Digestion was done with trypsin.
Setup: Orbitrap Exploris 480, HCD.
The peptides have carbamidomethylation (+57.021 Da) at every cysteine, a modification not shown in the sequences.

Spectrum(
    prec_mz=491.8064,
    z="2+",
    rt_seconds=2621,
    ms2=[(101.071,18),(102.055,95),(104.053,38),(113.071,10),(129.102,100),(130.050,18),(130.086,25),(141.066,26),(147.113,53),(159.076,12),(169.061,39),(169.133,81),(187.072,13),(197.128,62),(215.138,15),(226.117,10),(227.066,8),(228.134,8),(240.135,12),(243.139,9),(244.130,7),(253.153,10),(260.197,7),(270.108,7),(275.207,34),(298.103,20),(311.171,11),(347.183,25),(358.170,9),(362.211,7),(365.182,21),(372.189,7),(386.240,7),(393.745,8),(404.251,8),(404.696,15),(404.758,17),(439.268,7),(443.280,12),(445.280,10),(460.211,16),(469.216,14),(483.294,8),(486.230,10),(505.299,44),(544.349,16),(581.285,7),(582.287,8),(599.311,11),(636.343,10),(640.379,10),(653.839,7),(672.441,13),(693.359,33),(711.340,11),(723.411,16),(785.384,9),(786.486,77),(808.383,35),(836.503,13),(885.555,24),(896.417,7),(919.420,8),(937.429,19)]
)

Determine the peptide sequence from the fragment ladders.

The precursor at m/z 491.8064 with charge 2+ has a neutral mass of 981.598 Da.

y series, read from the C-terminus, beginning at water plus a proton (19.018):
y1 147.113: +128.095 = K
y2 260.197: +113.084 = L/I
y4 445.280: +185.083 = a gap that fits A + N, or G + Q (order open)
y5 544.349: +99.069 = V
y6 672.441: +128.092 = K
y7 786.486: +114.045 = N
y8 885.555: +99.069 = V
Whole peptide (MH+) minus the last y ion: 97.05 = P

Take a proton (1.007) as the start and read the b series from the N-terminus:
b2 197.128: +196.121 = a gap that fits P + V (order open)
b3 311.171: +114.043 = N
b4 439.268: +128.097 = K
b? 723.411: +284.143 = a gap that fits F + H, or Q + R (order open)
b? 836.503: +113.092 = L/I
From the last b ion to the whole peptide (MH+ - H2O): 128.09 = K

Sequence with mass gaps: PVNKV[gap 185.083]LK. L is written for L/I.

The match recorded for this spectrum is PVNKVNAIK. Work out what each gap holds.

185.083 = NA (calculated 185.080)
Whole peptide: calculated 981.597 Da, measured 981.598.

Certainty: 0.99
Annotated peaks: 129.102 (y1-H2O); 130.086 (y1-NH3); 147.113 (y1); 169.133 (a2); 197.128 (b2); 260.197 (y2); 311.171 (b3); 362.211 (b7^2+); 393.745 (y7^2+); 439.268 (b4); 443.280 (y8^2+); 445.280 (y4); 483.294 (precursor-NH3^2+); 544.349 (y5); 672.441 (y6); 723.411 (b7); 786.486 (y7); 836.503 (b8); 885.555 (y8)